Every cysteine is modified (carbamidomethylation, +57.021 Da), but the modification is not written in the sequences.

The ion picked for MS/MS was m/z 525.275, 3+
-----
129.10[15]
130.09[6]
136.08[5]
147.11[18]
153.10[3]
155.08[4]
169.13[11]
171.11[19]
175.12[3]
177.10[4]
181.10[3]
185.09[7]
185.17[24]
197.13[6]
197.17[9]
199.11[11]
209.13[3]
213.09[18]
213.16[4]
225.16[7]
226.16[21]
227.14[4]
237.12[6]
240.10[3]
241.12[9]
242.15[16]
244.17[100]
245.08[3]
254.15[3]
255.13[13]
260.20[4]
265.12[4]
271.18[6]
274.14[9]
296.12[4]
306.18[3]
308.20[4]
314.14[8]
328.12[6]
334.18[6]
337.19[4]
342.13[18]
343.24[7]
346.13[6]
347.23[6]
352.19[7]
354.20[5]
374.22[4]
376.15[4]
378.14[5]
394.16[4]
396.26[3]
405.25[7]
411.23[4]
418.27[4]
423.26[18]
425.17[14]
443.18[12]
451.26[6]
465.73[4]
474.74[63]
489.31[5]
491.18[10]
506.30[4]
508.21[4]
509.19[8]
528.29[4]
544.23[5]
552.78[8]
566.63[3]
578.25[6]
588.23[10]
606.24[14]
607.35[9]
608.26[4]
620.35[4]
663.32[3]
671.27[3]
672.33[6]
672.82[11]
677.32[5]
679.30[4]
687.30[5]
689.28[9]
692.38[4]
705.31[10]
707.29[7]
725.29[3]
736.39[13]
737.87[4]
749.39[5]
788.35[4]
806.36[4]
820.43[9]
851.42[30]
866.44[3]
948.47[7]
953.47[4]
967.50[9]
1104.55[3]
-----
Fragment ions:
m/z 129.10: y1-H2O
m/z 130.09: y1-NH3
m/z 147.11: y1
m/z 185.17: a2
m/z 213.16: b2
m/z 260.20: y2
m/z 347.23: y3
m/z 418.27: y4
m/z 489.31: y5
m/z 552.78: y10++
m/z 620.35: y6
m/z 672.33: y12-H2O++
m/z 672.82: y12-NH3++
m/z 737.87: y13++
m/z 749.39: y7
m/z 820.43: y8
m/z 967.50: y9
m/z 1104.55: y10
Peptide call: VIQEHFAEMAASLK (confidence 0.99)
PTMs: none
Molecular formula: C70H112N18O21S
Share of listed intensity explained: 17%
Backbone bonds with an ion: 12 of 13
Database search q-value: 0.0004
Protein: Collagen alpha-1(IX) chain (COL9A1, P20849)
Residues: 769-782
Taxon: Homo sapiens
Neutral mass: 1572.803 Da
Residues whose order the peaks leave open: Q3-E4

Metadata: organism=Homo sapiens. Experimental condition: material: annulus fibrosus; clinical group: adolescent idiopathic scoliosis (young, non-degenerated); treatment: ex vivo explant culture with heavy arginine and lysine in hypoxia (1% oxygen); time: 7 days; medium: arginine- and lysine-free alpha-MEM with 10% dialysed FBS, Arg6 and Lys4. Protease used: trypsin. Spectra were acquired by HCD fragmentation; the instrument was Orbitrap Fusion Lumos.